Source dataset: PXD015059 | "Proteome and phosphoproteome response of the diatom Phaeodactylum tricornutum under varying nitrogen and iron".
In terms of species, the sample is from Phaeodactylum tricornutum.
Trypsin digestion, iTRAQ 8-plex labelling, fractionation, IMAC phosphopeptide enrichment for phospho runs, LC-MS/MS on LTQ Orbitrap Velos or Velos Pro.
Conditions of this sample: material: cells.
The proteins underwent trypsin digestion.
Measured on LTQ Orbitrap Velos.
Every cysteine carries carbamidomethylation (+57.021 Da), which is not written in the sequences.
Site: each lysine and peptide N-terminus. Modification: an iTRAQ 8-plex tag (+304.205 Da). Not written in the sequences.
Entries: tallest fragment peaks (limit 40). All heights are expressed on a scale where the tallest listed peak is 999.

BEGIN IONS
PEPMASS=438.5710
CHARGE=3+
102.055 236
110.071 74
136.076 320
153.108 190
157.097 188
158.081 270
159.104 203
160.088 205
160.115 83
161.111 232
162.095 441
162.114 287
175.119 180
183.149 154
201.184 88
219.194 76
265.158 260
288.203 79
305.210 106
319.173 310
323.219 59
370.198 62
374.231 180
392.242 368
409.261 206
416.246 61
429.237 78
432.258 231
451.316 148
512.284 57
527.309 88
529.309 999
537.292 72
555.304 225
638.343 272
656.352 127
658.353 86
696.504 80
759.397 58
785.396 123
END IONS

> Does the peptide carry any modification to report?
None to report.

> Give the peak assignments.
175.119 is y1, 319.173 is y3, 160.088 is y3++, 432.258 is y4, 529.309 is y5, 265.158 is y5++, 658.353 is y6, 759.397 is y7, 392.242 is b1, 555.304 is b2, 656.352 is b3, 785.396 is b4, 512.284 is y5-NH3, 537.292 is b2-H2O, 638.343 is b3-H2O, 527.309 is a2, 102.055 is imm E, 136.076 is imm Y, 305.210 is tag ion

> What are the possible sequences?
{"SYTEPISGR": "99%"}

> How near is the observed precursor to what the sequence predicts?
Theoretical m/z 438.5716; mass error -1.4 ppm.

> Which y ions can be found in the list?
y1, y3, y4, y5, y6 and y7.

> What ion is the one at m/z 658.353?
mz=658.353; ion=y6; description=the last 6 residues (EPISGR), charge 1+